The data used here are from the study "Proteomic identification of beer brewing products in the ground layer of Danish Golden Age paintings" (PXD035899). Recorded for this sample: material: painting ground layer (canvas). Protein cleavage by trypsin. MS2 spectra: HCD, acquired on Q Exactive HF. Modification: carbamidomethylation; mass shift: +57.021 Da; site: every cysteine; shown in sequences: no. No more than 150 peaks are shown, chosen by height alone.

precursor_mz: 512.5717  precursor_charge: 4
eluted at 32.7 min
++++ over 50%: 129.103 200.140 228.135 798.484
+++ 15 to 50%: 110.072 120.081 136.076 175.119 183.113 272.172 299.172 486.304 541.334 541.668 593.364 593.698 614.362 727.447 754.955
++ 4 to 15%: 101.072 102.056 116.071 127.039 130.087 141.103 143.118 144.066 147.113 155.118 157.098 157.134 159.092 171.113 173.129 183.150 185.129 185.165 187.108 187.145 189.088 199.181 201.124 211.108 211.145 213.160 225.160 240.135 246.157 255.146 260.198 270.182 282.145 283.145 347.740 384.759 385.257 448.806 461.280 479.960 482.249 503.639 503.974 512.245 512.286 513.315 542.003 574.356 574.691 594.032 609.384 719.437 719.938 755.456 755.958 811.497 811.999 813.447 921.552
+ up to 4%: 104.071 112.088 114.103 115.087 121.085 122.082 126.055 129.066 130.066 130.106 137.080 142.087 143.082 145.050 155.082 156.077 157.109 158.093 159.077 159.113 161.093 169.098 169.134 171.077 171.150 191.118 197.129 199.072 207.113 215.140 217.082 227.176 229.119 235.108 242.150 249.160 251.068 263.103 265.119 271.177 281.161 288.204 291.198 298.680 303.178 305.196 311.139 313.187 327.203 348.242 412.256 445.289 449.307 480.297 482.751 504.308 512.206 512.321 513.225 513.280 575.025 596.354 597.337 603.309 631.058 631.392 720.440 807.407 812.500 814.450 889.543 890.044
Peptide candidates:
#1 GVIGVIAGGGRVDKPLLK[Methyl]AGR - probable
PTMs: methylation on K18 | Formula: C91H163N29O24 | Mass error: +7.4 ppm | Share of listed intensity explained: 31% | Cleavages seen: 11 of 20 | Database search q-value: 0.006 | Species: Saccharomyces cerevisiae | Residues the ladder does not order: G1-V2, G8-D13, P15-L17, A19-G20
Identified fragments: 175.12 y1, 303.18 y3, 445.29 y4, 384.76 y7^2, 448.81 y8^2, 719.44 y14^2, 479.96 y14^3, 754.96 y15^2, 503.64 y15^3, 811.50 y16^2, 541.33 y16^3, 574.36 y17^3, 889.54 y18^2, 593.36 y18^3, 631.06 y19^3, 157.10 b2, 270.18 b3, 327.20 b4, 157.11 y1-H2O, 158.09 y1-NH3, 271.18 y5-NH3^2, 129.10 a2, 242.15 IAG internal, 299.17 IAGG internal, 112.09 Imm-R-NH3, 130.11 a2 M+1, 449.31 y8^2 M+1, 480.30 y14^3 M+1, 503.97 y15^3 M+1, 504.31 y15^3 M+2, 541.67 y16^3 M+1, 542.00 y16^3 M+2, 574.69 y17^3 M+1, 575.03 y17^3 M+2, 593.70 y18^3 M+1, 594.03 y18^3 M+2, 631.39 y19^3 M+1, 719.94 y14^2 M+1, 720.44 y14^2 M+2, 755.46 y15^2 M+1, 755.96 y15^2 M+2, 812.00 y16^2 M+1, 812.50 y16^2 M+2, 890.04 y18^2 M+1